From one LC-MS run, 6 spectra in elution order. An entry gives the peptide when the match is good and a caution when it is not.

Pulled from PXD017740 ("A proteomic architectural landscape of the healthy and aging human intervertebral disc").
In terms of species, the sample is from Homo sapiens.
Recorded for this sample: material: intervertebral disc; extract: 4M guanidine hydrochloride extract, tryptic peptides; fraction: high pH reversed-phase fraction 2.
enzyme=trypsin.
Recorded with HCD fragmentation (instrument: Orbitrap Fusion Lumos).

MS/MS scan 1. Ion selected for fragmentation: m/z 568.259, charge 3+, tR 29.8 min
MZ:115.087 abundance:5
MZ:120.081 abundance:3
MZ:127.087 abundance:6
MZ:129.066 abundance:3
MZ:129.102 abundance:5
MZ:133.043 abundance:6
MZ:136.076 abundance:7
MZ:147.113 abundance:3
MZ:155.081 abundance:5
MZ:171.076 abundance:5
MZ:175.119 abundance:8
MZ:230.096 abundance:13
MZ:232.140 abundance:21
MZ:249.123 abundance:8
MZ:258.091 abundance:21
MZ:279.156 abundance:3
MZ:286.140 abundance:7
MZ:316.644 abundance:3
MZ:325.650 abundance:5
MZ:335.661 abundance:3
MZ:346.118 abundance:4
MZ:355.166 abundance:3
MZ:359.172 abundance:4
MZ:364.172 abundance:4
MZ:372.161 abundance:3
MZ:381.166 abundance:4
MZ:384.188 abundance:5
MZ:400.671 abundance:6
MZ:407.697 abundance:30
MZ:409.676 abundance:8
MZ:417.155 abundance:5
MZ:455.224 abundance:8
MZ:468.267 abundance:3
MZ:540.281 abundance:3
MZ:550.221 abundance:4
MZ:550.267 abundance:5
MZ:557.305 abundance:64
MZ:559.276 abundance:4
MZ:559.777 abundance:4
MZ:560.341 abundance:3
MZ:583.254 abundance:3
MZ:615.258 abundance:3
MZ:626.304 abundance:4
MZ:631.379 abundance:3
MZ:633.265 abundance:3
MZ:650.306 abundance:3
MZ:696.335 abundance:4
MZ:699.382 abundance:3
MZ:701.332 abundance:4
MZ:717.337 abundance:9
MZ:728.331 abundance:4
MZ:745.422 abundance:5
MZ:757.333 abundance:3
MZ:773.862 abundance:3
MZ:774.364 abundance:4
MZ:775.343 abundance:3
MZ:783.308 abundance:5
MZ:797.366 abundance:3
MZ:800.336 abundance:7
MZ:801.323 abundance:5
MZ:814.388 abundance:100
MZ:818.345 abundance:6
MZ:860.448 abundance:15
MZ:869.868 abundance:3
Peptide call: (+43.01)-ETKAC(+57.02)QGAPC(+57.02)PIDGR - more likely than not; else ETK(+43.01)AC(+57.02)QGAPC(+57.02)PIDGR - less likely
The doubt is over which residue is modified.
Measured neutral mass: 1701.755 Da
Matched peaks for the first candidate: 175.119 y1, 232.140 y2, 557.305 y5, 279.156 y5²⁺, 717.337 y6, 359.172 y6²⁺, 814.388 y7, 407.697 y7²⁺, 633.265 b5, 381.166 b6²⁺, 818.345 b7, 409.676 b7²⁺, 540.281 y5-NH3, 797.366 y7-NH3, 384.188 b3-H2O, 455.224 b4-H2O, 615.258 b5-H2O, 372.161 b6-H2O²⁺, 800.336 b7-H2O, 801.323 b7-NH3, 400.671 b7-H2O²⁺, 129.066 int(GA), 230.096 int(PC(+57.02)-CO), 258.091 int(PC(+57.02)), 286.140 int(IDG), 346.118 int(C(+57.02)QG), 417.155 int(AC(+57.02)QG), 583.254 int(PC(+57.02)PID), 133.043 C(cam) immonium

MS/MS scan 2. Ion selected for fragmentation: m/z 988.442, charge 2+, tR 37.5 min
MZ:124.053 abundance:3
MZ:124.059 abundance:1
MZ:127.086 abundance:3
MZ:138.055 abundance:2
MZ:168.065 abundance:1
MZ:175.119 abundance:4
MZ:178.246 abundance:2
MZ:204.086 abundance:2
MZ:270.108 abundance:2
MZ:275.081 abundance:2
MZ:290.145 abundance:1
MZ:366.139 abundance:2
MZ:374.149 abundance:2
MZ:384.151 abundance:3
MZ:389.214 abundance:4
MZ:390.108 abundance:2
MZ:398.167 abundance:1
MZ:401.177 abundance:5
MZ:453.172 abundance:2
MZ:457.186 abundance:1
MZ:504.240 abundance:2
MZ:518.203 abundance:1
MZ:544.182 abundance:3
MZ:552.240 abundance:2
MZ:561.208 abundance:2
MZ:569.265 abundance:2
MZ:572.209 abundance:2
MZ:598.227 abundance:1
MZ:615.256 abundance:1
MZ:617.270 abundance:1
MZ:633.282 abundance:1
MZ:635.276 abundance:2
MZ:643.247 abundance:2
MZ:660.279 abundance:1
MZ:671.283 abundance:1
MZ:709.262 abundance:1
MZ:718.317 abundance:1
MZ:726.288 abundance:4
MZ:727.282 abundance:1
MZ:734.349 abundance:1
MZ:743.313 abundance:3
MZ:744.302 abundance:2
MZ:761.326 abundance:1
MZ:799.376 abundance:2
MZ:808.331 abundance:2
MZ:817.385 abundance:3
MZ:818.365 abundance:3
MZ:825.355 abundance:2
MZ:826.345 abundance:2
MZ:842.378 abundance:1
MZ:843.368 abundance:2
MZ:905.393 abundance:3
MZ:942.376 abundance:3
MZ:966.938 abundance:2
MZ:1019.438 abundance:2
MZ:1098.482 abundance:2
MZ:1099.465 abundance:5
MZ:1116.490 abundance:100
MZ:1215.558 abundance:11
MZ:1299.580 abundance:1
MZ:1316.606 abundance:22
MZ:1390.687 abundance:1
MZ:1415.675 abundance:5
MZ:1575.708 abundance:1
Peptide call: (+43.01)-KDNC(+57.02)VTVPNSGQEDVDR - about even; else K(+43.01)DNC(+57.02)VTVPNSGQEDVDR - less likely
The doubt is over which residue is modified.
Measured neutral mass: 1974.869 Da
Matched peaks for the first candidate: 175.119 y1, 290.145 y2, 389.214 y3, 504.240 y4, 633.282 y5, 818.365 y7, 905.393 y8, 1019.438 y9, 1116.490 y10, 1316.606 y12, 1415.675 y13, 1575.708 y14, 401.177 b3, 561.208 b4, 660.279 b5, 761.326 b6, 1098.482 y10-H2O, 1099.465 y10-NH3, 1299.580 y12-NH3, 270.108 b2-NH3, 384.151 b3-NH3, 544.182 b4-NH3, 643.247 b5-NH3, 743.313 b6-H2O, 744.302 b6-NH3, 842.378 b7-H2O, 843.368 b7-NH3, 275.081 int(NC(+57.02)), 374.149 int(NC(+57.02)V), 390.108 int(DNC(+57.02))

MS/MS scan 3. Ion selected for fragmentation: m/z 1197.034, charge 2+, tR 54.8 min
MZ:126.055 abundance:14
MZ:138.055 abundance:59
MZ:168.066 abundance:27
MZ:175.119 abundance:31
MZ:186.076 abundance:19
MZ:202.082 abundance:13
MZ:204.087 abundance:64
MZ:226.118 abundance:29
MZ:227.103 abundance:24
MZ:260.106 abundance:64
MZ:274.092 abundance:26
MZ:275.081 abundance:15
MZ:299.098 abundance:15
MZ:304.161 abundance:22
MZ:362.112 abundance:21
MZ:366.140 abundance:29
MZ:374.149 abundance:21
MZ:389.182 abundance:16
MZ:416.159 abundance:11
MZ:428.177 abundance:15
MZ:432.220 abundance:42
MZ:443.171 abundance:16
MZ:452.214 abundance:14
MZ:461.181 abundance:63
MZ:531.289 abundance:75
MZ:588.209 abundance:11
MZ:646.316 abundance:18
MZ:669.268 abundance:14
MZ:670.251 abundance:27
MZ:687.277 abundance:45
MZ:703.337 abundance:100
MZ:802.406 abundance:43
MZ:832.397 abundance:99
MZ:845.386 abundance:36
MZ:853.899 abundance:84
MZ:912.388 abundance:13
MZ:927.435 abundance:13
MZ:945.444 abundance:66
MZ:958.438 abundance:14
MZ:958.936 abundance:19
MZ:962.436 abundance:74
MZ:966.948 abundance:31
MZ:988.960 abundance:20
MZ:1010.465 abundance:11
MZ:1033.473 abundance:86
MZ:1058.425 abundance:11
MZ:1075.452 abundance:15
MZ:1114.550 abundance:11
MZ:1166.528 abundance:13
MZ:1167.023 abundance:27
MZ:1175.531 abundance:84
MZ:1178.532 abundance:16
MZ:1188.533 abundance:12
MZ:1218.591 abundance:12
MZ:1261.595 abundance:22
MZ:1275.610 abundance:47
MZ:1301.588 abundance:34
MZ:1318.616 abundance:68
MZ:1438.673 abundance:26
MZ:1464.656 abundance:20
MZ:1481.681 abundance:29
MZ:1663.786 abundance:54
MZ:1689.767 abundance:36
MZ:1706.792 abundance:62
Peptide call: VC(+57.02)NSPEPQYGGK(+43.01)AC(+57.02)VGDVQER - highly likely
Elemental formula: C97H153N31O36S2
Explained intensity: 64%
Measured neutral mass: 2392.053 Da
Stretches of unproven order: V1-C2, P5-E6, P7-Q8, G11-K12
Matched peaks: 175.119 y1, 304.161 y2, 432.220 y3, 531.289 y4, 646.316 y5, 703.337 y6, 802.406 y7, 962.436 y8, 1033.473 y9, 1261.595 y11, 1318.616 y12, 1481.681 y13, 1706.792 y15, 853.899 y15²⁺, 966.948 y17²⁺, 1010.465 y18²⁺, 260.106 b2, 374.149 b3, 461.181 b4, 687.277 b6, 912.388 b8, 1075.452 b9, 1301.588 y12-NH3, 1464.656 y13-NH3, 1689.767 y15-NH3, 845.386 y15-NH3²⁺, 958.438 y17-NH3²⁺, 443.171 b4-H2O, 669.268 b6-H2O, 670.251 b6-NH3, 1058.425 b9-NH3, 202.082 int(NS), 226.118 int(PQ), 227.103 int(PE), 275.081 int(C(+57.02)N), 362.112 int(C(+57.02)NS), 389.182 int(PQY), 428.177 int(NSPE), 452.214 int(PEPQ), 958.936 y17-NH3²⁺+i

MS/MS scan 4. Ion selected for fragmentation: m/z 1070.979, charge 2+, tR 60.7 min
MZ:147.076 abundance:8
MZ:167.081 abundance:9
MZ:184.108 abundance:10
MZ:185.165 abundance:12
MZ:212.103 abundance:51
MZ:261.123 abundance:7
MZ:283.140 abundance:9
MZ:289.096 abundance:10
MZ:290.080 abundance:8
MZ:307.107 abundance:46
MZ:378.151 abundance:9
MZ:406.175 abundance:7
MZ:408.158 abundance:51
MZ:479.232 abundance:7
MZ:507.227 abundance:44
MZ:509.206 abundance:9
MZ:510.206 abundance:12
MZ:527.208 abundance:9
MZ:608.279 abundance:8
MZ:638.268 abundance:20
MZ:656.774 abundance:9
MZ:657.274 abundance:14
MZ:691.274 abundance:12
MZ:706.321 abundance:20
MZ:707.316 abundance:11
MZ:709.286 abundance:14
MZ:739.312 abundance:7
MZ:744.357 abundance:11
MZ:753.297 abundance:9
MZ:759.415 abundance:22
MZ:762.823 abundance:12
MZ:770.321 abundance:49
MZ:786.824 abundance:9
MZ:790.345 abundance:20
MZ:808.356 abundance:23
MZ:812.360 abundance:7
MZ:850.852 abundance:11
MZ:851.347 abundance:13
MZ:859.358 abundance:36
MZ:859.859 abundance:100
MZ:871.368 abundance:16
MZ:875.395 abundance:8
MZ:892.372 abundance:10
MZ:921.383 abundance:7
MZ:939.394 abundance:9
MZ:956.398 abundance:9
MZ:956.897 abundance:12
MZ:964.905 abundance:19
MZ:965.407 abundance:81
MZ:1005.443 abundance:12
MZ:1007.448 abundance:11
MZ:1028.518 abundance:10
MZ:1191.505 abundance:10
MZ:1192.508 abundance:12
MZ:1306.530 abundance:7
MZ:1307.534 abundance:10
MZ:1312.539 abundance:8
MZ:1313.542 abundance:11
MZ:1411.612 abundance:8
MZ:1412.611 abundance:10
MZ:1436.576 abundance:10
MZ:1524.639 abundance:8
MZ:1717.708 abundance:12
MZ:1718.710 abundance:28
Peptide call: LVPNPGQEDADRDGVGDVC(+57.02)Q - highly likely
Elemental formula: C86H137N27O35S
Explained intensity: 24%
Measured neutral mass: 2139.943 Da
Cleavage: one end was not made by the enzyme
Stretches of unproven order: L1-V2, P3-N4, P5-E8, A10-D11, R12-D17
Matched peaks: 147.076 y1, 307.107 y2, 406.175 y3, 1005.443 y9, 1191.505 y11, 1306.530 y12, 1717.708 y16, 859.358 y16²⁺, 964.905 y18²⁺, 289.096 y2-H2O, 290.080 y2-NH3, 709.286 y13-H2O²⁺, 850.852 y16-NH3²⁺, 956.398 y18-NH3²⁺, 185.165 a2, 851.347 y16-NH3²⁺+i, 956.897 y18-NH3²⁺+i, 1192.508 y11+i, 1307.534 y12+i

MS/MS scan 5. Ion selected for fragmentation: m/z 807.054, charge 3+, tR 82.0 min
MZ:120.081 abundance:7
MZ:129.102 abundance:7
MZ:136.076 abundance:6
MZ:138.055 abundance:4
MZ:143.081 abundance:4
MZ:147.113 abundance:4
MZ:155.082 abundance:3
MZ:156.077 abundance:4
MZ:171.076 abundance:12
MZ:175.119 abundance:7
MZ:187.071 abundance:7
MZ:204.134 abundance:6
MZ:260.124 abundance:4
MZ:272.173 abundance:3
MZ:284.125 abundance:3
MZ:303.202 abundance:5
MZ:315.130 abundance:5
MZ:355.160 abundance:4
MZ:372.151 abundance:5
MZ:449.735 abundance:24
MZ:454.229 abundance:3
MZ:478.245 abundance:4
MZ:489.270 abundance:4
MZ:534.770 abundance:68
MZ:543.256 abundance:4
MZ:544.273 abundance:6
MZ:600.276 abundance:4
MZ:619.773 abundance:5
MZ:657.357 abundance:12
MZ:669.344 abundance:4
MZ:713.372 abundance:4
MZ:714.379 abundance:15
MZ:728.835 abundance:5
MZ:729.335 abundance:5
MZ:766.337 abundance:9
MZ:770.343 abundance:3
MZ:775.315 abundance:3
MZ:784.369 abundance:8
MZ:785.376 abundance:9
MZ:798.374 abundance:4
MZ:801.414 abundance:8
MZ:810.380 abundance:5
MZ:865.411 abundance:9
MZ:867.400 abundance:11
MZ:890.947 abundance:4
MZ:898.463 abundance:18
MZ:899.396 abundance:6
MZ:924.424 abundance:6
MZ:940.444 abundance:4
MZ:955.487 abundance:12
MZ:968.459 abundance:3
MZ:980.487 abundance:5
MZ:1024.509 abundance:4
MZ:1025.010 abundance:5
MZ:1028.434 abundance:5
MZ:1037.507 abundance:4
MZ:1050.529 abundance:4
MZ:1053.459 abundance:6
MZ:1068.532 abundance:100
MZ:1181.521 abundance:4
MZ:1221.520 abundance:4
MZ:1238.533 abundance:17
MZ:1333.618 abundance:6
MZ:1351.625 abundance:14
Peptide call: unassigned
Measured neutral mass: 2418.140 Da

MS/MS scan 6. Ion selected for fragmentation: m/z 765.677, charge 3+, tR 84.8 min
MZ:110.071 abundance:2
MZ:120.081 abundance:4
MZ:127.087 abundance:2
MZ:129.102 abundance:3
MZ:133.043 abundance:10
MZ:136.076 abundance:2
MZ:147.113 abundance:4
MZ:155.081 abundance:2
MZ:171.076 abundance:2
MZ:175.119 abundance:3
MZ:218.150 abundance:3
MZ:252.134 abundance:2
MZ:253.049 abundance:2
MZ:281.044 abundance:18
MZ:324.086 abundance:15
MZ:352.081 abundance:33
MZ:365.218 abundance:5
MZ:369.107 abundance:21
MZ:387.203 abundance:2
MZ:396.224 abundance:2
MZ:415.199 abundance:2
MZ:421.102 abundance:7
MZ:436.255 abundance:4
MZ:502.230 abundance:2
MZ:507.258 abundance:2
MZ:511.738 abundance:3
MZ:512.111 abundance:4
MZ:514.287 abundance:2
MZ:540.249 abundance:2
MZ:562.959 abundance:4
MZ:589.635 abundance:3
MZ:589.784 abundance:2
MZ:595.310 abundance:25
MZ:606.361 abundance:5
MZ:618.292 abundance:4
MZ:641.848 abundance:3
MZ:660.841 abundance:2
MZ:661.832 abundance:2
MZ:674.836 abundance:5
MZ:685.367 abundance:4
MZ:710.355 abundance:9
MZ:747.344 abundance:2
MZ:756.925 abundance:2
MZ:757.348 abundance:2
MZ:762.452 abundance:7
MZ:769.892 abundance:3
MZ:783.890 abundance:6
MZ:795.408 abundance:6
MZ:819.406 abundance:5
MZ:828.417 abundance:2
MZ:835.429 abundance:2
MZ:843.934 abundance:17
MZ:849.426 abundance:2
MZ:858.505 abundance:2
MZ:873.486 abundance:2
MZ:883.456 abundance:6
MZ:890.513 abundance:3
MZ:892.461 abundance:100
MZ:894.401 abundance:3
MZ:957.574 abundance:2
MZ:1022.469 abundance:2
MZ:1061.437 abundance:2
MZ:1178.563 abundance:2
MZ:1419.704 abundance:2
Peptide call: C(+47.98)EAC(+57.02)PPGYSGPTHQGVGLAFAK - highly likely
Elemental formula: C98H147N27O33S2
Explained intensity: 66%
Measured neutral mass: 2294.009 Da
Stretches of unproven order: C1-E2, G7-Y8, G10-T12, G15-V16, G17-L18
Matched peaks: 147.113 y1, 218.150 y2, 365.218 y3, 436.255 y4, 606.361 y6, 762.452 y8, 890.513 y9, 514.287 y10²⁺, 641.848 y13²⁺, 685.367 y14²⁺, 795.408 y16²⁺, 843.934 y17²⁺, 892.461 y18²⁺, 281.044 b2, 352.081 b3, 512.111 b4, 129.102 y1-H2O, 873.486 y9-NH3, 883.456 y18-H2O²⁺, 253.049 a2, 324.086 a3, 127.087 int(PG-CO), 155.081 int(PG), 252.134 int(PPG), 415.199 int(PPGY), 502.230 int(PPGYS), 110.071 H immonium, 120.081 F immonium, 133.043 C(cam) immonium, 136.076 Y immonium